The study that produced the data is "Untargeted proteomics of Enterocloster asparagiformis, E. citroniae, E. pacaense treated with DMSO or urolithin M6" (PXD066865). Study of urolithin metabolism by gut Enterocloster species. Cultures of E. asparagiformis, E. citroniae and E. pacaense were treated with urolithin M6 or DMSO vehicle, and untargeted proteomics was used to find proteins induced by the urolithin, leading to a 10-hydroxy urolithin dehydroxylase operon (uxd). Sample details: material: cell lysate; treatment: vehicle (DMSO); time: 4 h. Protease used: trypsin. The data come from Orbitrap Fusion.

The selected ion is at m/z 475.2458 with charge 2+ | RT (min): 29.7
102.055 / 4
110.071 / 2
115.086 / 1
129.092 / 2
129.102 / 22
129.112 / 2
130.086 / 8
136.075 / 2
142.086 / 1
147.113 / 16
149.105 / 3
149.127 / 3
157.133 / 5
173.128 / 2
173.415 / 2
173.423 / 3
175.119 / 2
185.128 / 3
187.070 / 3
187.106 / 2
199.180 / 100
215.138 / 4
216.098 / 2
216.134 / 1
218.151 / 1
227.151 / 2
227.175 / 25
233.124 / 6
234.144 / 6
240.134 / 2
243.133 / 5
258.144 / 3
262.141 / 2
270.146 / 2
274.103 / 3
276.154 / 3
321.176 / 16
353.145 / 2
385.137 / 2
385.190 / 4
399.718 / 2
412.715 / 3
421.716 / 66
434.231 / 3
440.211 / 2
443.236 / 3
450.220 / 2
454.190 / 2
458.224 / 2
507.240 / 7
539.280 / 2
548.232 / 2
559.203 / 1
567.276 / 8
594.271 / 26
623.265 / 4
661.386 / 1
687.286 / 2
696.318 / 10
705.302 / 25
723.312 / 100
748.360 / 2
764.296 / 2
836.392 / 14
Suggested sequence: LIESGESSK
Match confidence: 0.99
Error: +0.7 ppm
Intensity explained: 68%
Bonds covered: 8 of 8
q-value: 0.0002
From protein: Fructuronate reductase (ABID13_001626, A0AA41FJA2)
Precursor neutral mass: 948.477 Da
Residues the ladder does not order: none
Fragment ions:
102.055 / 4 "Imm-E"
110.071 / 2 "?"
115.086 / 1 "?"
129.092 / 2 "?"
129.102 / 22 "y(1)-H2O"
129.112 / 2 "?"
130.086 / 8 "y(1)-NH3"
136.075 / 2 "?"
142.086 / 1 "?"
147.113 / 16 "y(1)"
149.105 / 3 "?"
149.127 / 3 "?"
157.133 / 5 "?"
173.128 / 2 "?"
173.415 / 2 "?"
173.423 / 3 "?"
175.119 / 2 "?"
185.128 / 3 "?"
187.070 / 3 "int GE"
187.106 / 2 "?"
199.180 / 100 "a(2)"
215.138 / 4 "int IE-CO"
216.098 / 2 "?"
216.134 / 1 "y(2)-H2O"
218.151 / 1 "?"
227.151 / 2 "?"
227.175 / 25 "b(2)"
233.124 / 6 "?"
234.144 / 6 "y(2)"
240.134 / 2 "?"
243.133 / 5 "int IE"
258.144 / 3 "?"
262.141 / 2 "?"
270.146 / 2 "?"
274.103 / 3 "int ESG"
276.154 / 3 "?"
321.176 / 16 "y(3)"
353.145 / 2 "?"
385.137 / 2 "?"
385.190 / 4 "?"
399.718 / 2 "?"
412.715 / 3 "?"
421.716 / 66 "?"
434.231 / 3 "?"
440.211 / 2 "?"
443.236 / 3 "?"
450.220 / 2 "y(4)"
454.190 / 2 "?"
458.224 / 2 "?"
507.240 / 7 "y(5)"
539.280 / 2 "?"
548.232 / 2 "?"
559.203 / 1 "?"
567.276 / 8 "?"
594.271 / 26 "y(6)"
623.265 / 4 "?"
661.386 / 1 "?"
687.286 / 2 "?"
696.318 / 10 "?"
705.302 / 25 "y(7)-H2O"
723.312 / 100 "y(7)"
748.360 / 2 "?"
764.296 / 2 "?"
836.392 / 14 "y(8)"